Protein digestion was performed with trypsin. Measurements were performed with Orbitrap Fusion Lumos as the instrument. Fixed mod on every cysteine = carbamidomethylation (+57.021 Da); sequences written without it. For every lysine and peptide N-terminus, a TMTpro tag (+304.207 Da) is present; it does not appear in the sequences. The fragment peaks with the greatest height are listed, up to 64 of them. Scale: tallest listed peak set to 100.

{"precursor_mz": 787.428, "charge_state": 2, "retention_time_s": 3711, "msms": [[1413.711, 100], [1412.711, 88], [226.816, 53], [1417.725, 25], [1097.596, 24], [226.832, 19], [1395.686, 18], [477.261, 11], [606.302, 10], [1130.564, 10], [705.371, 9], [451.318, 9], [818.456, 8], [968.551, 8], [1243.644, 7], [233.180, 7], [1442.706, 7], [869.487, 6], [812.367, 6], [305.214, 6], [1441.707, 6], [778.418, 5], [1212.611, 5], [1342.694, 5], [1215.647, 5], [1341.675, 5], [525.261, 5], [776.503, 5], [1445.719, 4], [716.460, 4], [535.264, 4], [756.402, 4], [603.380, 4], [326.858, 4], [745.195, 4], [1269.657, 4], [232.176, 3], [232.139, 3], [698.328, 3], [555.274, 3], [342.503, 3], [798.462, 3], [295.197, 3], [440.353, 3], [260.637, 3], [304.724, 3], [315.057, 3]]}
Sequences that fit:
1. GDEVLTN(-nh3)GGLVGR (fair)
Precursor neutral mass: 1572.841 Da
Fragment matches: 232.139 y2, 305.214 intact tag, 477.261 b2, 606.302 b3, 705.371 b4, 756.402 y8, 778.418 parent-H2O++, 818.456 b5, 869.487 y9, 968.551 y10, 1097.596 y11, 1130.564 b9, 1212.611 y12, 1215.647 a10, 1243.644 b10, 1342.694 b11